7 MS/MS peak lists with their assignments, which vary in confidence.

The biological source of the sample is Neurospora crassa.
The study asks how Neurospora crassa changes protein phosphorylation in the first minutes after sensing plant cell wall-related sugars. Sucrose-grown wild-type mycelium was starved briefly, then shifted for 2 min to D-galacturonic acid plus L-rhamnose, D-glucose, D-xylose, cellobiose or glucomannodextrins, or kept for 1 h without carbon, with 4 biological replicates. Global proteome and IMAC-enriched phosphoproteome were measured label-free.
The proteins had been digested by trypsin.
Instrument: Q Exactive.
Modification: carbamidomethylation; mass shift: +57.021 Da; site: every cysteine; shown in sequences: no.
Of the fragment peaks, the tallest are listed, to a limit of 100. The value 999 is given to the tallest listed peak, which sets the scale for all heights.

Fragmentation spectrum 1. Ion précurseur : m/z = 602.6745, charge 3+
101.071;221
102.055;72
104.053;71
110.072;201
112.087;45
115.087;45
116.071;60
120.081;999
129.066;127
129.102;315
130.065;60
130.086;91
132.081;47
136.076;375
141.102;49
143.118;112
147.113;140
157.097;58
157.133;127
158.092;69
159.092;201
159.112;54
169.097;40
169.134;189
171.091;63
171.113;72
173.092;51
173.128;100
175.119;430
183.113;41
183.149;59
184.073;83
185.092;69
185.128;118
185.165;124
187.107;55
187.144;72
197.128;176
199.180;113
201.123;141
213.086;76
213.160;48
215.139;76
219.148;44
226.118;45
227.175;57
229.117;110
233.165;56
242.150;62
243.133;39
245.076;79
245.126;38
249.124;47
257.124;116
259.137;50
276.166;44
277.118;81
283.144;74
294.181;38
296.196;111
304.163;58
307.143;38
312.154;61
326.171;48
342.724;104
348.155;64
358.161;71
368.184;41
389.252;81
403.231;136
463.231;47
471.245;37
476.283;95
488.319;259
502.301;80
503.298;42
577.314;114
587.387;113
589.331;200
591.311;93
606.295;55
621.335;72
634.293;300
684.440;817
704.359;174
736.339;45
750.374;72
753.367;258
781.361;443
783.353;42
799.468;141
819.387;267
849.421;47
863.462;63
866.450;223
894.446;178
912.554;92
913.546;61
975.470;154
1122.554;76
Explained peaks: 120.081 -> F immonium | 684.440 -> y6 | 781.361 -> b6 | 175.119 -> y1 | 136.076 -> Y immonium | 634.293 -> b5 | 488.319 -> y4 | 753.367 -> a6 | 866.450 -> a7 | 894.446 -> b7 | 799.468 -> y7 | 587.387 -> y5 | 296.196 -> int(PVV) | 342.724 -> y6(2+) | 912.554 -> y8 | 389.252 -> y3 | 1122.554 -> b9 | 158.092 -> y1-NH3 | 312.154 -> int(DPV) | 606.295 -> a5 | 259.137 -> y2-NH3 | 326.171 -> int(LDP) | 463.231 -> b3 | 112.087 -> R-NH3 immonium | 276.166 -> y2
Candidate peptides:
  RYE[+14.0157]NGFILDPVVITR, 50%
  R[+14.0157]YENGFILDPVVITR, 40%
Too few site-determining ions to place the modification firmly.
From protein: Inosine-5'-monophosphate dehydrogenase (NCU03117, Q7SFX7)

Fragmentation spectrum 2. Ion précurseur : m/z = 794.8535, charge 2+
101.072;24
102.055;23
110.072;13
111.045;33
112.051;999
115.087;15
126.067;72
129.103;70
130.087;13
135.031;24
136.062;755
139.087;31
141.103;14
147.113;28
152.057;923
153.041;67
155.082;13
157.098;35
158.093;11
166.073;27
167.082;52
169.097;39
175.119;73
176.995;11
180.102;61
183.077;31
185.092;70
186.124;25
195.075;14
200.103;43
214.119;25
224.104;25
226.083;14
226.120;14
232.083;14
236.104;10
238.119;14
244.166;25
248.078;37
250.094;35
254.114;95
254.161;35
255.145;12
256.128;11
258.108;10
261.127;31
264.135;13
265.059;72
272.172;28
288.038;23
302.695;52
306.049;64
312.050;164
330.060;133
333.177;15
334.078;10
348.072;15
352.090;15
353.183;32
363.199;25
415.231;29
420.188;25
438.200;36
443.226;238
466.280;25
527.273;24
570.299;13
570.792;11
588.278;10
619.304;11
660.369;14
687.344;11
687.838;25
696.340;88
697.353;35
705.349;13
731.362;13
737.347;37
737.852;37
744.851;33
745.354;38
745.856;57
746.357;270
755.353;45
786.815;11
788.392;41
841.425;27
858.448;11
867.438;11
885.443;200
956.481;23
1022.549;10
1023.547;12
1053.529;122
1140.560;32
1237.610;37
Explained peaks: 443.226 -> y9(2+) | 885.443 -> y9 | 1053.529 -> y11 | 254.114 -> b3-H3PO4 | 175.119 -> y1 | 265.059 -> b2 | 745.856 -> prec-H3PO4(2+) | 167.082 -> b2-H3PO4 | 788.392 -> y8 | 1237.610 -> y13 | 438.200 -> b5-H3PO4 | 254.161 -> y2-H2O | 1140.560 -> y12 | 272.172 -> y2 | 527.273 -> y11(2+) | 956.481 -> y10 | 352.090 -> b3 | 255.145 -> y2-NH3 | 158.093 -> y1-NH3 | 867.438 -> y9-H2O | 619.304 -> y13(2+) | 570.792 -> y12(2+) | 334.078 -> b3-H2O
Candidate peptides:
  S[+79.9663]PSPSPAPPSGSSTPR, 90%
  SPS[+79.9663]PSPAPPSGSSTPR, 10%
Too few site-determining ions to place the modification firmly.
Modifications: phosphorylation on S1
Backbone bonds with an ion: 9 of 15
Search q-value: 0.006
From protein: DnaJ domain-containing protein (NCU06052, Q7S4Z8)
Termini: one end was not made by the enzyme
Order taken from the database: S1-P2, P9-T14

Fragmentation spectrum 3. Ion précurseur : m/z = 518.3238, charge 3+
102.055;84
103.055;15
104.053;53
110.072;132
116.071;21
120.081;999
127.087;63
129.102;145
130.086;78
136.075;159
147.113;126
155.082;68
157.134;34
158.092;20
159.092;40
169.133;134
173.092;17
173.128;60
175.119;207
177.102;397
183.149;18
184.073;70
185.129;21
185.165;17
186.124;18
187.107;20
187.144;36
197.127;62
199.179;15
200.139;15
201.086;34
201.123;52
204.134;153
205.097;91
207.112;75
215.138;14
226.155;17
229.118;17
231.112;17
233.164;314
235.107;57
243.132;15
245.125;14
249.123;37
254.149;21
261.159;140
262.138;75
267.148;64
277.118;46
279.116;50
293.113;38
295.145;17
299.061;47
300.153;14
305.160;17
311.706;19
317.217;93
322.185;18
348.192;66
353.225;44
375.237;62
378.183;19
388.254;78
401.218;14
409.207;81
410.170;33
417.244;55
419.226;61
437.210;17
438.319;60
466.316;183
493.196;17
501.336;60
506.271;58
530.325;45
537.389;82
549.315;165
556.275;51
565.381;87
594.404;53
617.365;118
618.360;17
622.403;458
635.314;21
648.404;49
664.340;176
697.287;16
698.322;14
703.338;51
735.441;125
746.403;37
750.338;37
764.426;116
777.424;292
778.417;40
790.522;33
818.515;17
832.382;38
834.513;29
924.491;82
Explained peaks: 120.081 -> F immonium | 622.403 -> b6 | 466.316 -> b4 | 204.134 -> y2 | 129.102 -> y1-H2O | 147.113 -> y1 | 735.441 -> y7 | 317.217 -> y3 | 565.381 -> b5 | 537.389 -> a5 | 388.254 -> y4 | 130.086 -> y1-NH3 | 348.192 -> int(SFL) | 419.226 -> int(SFLA) | 501.336 -> y5 | 438.319 -> a4 | 594.404 -> a6 | 648.404 -> y6 | 353.225 -> b3 | 834.513 -> y8 | 254.149 -> int(VGP) | 187.107 -> y2-NH3 | 311.706 -> b6(2+) | 186.124 -> y2-H2O | 818.515 -> b8
Candidate peptides:
  RPVLVGPVSFLALGK, 99%
Modifications: none
Backbone bonds with an ion: 12 of 14
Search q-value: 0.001
From protein: 5-methyltetrahydropteroyltriglutamate--homocysteine S-methyltransferase (met-8, Q1K5P6)
Termini: one end was not made by the enzyme
Order taken from the database: R1-V3

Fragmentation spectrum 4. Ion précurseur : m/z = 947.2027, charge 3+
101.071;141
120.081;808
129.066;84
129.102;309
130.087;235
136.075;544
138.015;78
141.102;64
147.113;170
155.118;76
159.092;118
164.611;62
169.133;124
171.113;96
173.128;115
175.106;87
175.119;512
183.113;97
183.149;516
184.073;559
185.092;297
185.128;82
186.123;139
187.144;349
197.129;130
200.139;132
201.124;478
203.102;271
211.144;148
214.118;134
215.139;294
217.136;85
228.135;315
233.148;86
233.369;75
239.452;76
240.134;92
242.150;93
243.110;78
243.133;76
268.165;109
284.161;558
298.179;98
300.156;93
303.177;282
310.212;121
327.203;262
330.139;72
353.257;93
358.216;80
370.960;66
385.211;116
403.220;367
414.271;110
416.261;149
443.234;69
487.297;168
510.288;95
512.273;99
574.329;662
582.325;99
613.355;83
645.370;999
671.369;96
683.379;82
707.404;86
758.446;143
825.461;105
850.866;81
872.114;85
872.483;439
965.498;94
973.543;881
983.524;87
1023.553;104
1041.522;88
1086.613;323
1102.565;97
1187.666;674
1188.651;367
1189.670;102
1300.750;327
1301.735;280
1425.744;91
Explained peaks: 645.370 -> y6 | 973.543 -> y9 | 1187.666 -> y11 | 574.329 -> y5 | 284.161 -> b3-H2O | 183.149 -> int(PL-CO) | 175.119 -> y1 | 201.124 -> int(TV) | 872.483 -> y8 | 403.220 -> b4 | 187.144 -> int(IT-CO) | 1300.750 -> y12 | 1086.613 -> y10 | 228.135 -> int(NI) | 185.092 -> b2-H2O | 215.139 -> int(IT) | 303.177 -> y2 | 203.102 -> b2 | 487.297 -> y4 | 416.261 -> y3 | 211.144 -> int(PL) | 758.446 -> y7 | 101.071 -> Q immonium | 200.139 -> int(NI-CO) | 197.129 -> int(IT-H2O) | 385.211 -> b4-H2O | 173.128 -> int(TV-CO) | 268.165 -> int(PLG) | 183.113 -> int(TV-H2O) | 171.113 -> int(LG) | 510.288 -> int(PLGLE) | 300.156 -> int(GLE) | 242.150 -> int(QL) | 1425.744 -> b14 | 175.106 -> a2 | 983.524 -> b10 | 613.355 -> b6 | 185.128 -> int(AL) | 243.110 -> int(NQ) | 243.133 -> int(LE) | 330.139 -> int(SNQ)
Candidate peptides:
  TTVTPLGLEALSNQLITLTNIASALQR picked at isotope +1, 95%
Modifications: none
Backbone bonds with an ion: 17 of 26
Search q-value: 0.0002
From protein: Transport protein USO1 (NCU03578, Q1K4S8)
Order taken from the database: V3-T4, P5-L6, G7-A10, L11-Q14

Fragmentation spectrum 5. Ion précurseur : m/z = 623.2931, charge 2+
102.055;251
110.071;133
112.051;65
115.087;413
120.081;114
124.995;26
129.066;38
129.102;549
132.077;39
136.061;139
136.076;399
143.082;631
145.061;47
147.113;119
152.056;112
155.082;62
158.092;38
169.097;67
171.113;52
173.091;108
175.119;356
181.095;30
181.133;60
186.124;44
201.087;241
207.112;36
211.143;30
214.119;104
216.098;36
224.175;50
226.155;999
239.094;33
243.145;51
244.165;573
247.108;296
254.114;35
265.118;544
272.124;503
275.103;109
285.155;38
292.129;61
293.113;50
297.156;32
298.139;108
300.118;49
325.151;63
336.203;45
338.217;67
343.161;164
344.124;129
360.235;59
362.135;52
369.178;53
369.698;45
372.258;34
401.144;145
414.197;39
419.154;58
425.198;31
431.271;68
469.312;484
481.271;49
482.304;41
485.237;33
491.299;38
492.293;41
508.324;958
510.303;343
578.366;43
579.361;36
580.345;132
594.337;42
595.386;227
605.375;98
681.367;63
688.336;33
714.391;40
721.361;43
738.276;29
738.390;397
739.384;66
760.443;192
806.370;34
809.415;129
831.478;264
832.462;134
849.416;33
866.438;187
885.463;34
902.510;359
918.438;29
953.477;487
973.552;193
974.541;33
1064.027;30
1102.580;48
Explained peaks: 265.118 -> a2 | 953.477 -> y10 | 136.076 -> Y immonium | 738.390 -> y7 | 175.119 -> y1 | 102.055 -> a1 | 866.438 -> y9 | 809.415 -> y8 | 275.103 -> b2-H2O | 431.271 -> y4 | 681.367 -> y6 | 292.129 -> int(YAG) | 360.235 -> y3 | 419.154 -> b4-H2O | 362.135 -> b3-H2O | 293.113 -> b2 | 369.698 -> y7(2+) | 721.361 -> y7-NH3 | 594.337 -> y5 | 158.092 -> y1-NH3 | 216.098 -> int(SGA) | 849.416 -> y9-NH3
Candidate peptides:
  EYSGAGSYAGKR, 99%
Modifications: none
Backbone bonds with an ion: 9 of 11
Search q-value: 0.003
From protein: NADP-specific glutamate dehydrogenase (gdh, P00369)
Termini: one end was not made by the enzyme
Order taken from the database: E1-Y2, G10-K11

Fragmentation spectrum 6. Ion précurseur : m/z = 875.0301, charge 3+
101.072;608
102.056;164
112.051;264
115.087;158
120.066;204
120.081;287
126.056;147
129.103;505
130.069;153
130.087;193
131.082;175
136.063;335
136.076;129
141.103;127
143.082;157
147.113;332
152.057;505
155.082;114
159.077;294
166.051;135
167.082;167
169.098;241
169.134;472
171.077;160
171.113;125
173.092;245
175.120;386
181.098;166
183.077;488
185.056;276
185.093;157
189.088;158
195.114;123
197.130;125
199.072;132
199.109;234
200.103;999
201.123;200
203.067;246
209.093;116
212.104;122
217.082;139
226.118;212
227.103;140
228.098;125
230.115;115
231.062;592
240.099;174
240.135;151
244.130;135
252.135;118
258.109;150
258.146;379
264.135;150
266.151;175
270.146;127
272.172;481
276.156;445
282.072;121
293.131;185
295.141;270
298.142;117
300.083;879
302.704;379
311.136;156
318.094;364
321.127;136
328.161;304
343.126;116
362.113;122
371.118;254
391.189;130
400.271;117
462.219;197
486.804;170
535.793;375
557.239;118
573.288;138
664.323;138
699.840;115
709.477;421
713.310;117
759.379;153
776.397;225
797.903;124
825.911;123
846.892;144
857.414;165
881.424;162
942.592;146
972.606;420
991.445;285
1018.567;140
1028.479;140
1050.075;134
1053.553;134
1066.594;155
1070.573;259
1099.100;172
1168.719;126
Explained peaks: 300.083 -> b3-H2O | 231.062 -> b2 | 129.103 -> y1-H2O | 276.156 -> y2 | 258.146 -> y2-H2O | 318.094 -> b3 | 147.113 -> y1 | 991.445 -> y9 | 371.118 -> b4-H2O | 203.067 -> a2 | 462.219 -> y4 | 130.087 -> y1-NH3 | 102.056 -> E immonium | 130.069 -> y2-NH3(2+) | 846.892 -> y15(2+) | 664.323 -> y12-H3PO4(2+) | 270.146 -> int(PTA) | 797.903 -> y15-H3PO4(2+) | 252.135 -> int(PTA-H2O) | 713.310 -> y12(2+) | 699.840 -> y13-H3PO4(2+)
Candidate peptides:
  DDSASSSLS[+79.9663]PVAPRT[+79.9663]PTAMEADEK picked at isotope +1, 45%
  DDSASSS[+79.9663]LSPVAPRT[+79.9663]PTAMEADEK picked at isotope +1, 15%
  DDSASS[+79.9663]SLSPVAPRT[+79.9663]PTAMEADEK picked at isotope +1, 15%
  DDSAS[+79.9663]SSLSPVAPRT[+79.9663]PTAMEADEK picked at isotope +1, 5%
Too few site-determining ions to place the modification firmly.
From protein: Transcriptional regulator Ngg1 (NCU07383, Q7S2H9)

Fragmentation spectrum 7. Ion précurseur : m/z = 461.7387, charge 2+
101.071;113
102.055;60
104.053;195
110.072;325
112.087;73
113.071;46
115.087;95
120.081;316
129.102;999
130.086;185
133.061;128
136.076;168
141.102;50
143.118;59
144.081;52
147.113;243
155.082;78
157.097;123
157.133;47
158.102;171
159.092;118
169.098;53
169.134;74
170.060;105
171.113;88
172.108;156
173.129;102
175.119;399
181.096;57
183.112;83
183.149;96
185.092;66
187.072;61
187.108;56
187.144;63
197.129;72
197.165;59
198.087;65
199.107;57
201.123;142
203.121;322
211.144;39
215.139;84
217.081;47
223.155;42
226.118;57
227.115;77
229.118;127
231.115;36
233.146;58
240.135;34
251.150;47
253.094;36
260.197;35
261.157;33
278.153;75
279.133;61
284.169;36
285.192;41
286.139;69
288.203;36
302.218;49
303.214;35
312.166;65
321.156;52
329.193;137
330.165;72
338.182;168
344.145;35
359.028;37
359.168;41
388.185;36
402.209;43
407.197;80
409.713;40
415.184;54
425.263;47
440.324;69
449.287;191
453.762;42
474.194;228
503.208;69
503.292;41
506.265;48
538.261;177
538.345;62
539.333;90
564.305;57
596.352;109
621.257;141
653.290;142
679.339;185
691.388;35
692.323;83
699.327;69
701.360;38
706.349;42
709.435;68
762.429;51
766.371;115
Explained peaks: 120.081 -> F immonium | 474.194 -> b4 | 449.287 -> y3 | 679.339 -> y5 | 172.108 -> y1-NH3 | 621.257 -> b5 | 227.115 -> b2-NH3 | 112.087 -> R-NH3 immonium | 564.305 -> y4 | 302.218 -> y2 | 359.168 -> b3 | 285.192 -> y2-NH3 | 409.713 -> y6-NH3(2+)
Candidate peptides:
  SRDDFLR[+14.0157], 80%